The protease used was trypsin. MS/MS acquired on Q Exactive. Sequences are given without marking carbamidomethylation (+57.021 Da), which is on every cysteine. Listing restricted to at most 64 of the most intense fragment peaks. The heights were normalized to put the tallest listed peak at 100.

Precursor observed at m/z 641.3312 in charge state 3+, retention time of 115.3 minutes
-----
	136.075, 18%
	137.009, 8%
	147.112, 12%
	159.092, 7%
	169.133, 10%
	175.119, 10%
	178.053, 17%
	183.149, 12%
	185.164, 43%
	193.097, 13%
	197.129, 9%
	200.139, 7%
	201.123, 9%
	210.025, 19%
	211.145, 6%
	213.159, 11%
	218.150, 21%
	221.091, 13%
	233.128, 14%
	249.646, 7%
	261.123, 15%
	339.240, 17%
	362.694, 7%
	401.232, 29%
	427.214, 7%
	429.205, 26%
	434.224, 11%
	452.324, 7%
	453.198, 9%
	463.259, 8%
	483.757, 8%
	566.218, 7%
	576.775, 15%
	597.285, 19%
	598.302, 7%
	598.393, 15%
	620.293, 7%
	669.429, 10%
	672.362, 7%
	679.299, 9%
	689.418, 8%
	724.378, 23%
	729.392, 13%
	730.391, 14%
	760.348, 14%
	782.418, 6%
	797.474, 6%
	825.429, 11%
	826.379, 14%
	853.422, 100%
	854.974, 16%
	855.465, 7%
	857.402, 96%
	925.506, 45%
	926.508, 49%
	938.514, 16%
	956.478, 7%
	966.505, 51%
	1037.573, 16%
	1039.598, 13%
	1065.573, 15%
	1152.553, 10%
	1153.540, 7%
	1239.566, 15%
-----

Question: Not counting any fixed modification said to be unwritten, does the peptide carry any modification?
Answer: Modifications to report: none.

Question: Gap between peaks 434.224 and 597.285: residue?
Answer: The spacing of 163.061 matches tyrosine (Y), whose residue mass is 163.063.

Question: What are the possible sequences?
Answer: {"RMLPPEELVPYYTDAK": "99%"}

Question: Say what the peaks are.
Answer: 136.08 is imm Y, 147.11 is y(1), 169.13 is int(VP-CO), 183.15 is int(LP-CO), 185.16 is int(LV-CO), 197.13 is int(VP), 200.14 is y(2)-H2O, 211.15 is int(LP), 213.16 is int(LV), 218.15 is y(2), 233.13 is int(PY-CO), 249.65 is b(4)++, 261.12 is int(PY), 362.69 is b(6)++, 401.23 is b(3), 427.21 is b(7)++, 429.21 is y(7)++, 434.22 is y(4), 453.20 is int(PPEE), 483.76 is b(8)++, 597.29 is y(5), 724.38 is b(6), 760.35 is y(6), 825.43 is a(7), 853.42 is b(7), 857.40 is y(7), 938.51 is a(8), 956.48 is y(8), 966.51 is b(8), 1037.57 is a(9), 1065.57 is b(9)

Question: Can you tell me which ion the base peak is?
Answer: The peak at m/z 853.422 is the ion b(7), which here means the first 7 residues (RMLPPEE), charge 1+.

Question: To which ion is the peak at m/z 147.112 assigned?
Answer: The ion at m/z 147.112 is y(1), corresponding to the last residue (K), charge 1+.